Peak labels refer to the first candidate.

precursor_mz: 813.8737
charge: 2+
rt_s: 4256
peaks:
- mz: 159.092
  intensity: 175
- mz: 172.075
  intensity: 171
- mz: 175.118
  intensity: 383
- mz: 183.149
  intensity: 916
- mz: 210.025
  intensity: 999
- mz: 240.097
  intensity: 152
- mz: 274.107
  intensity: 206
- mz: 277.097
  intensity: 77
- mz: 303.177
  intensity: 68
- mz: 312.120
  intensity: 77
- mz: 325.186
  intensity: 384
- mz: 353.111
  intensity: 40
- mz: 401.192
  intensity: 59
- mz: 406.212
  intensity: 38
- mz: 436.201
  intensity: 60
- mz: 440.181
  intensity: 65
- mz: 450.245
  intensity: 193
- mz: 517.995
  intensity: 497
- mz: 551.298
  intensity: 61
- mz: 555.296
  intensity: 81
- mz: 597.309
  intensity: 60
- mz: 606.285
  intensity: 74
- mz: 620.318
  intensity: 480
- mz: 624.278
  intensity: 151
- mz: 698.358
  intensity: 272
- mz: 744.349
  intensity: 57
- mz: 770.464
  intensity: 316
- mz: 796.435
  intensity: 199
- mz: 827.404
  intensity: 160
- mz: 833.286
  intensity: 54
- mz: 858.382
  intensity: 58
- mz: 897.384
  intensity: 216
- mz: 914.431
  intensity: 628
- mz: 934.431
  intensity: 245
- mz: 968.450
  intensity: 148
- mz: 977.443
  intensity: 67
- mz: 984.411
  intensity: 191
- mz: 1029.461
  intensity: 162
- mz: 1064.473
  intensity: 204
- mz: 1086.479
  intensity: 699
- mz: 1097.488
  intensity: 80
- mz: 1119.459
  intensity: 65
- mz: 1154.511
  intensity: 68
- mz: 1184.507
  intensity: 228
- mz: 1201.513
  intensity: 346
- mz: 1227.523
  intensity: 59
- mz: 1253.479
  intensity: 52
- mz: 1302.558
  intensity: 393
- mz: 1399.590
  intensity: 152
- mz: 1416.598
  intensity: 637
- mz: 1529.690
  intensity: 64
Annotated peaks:
ion	m/z
y1	175.118
y2	303.177
y3	450.245
y4	597.309
y5	698.358
y6	827.404
y7	914.431
y8	1029.461
y9	1086.479
y10	1201.513
y11	1302.558
y12	1416.598
y13	1529.690
b3	325.186
a2	183.149
Assignment: PLNTDGDSETFFQR
Confidence: 0.99
Mods: none
Chemical formula: C70H103N19O26
Calculated mass: 1625.7322 Da
Mass error: +0.4 ppm
Intensity explained: 48%
Backbone bonds with an ion: 13 of 13
Protein match: ferroxidase (cp, A0A1S3KL83)
Protein positions: 440-453
Residues whose order the peaks leave open: none

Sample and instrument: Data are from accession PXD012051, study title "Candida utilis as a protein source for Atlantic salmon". The specimen is from Salmo salar. Digestion of the proteins employed trypsin. The instrument used was Q Exactive.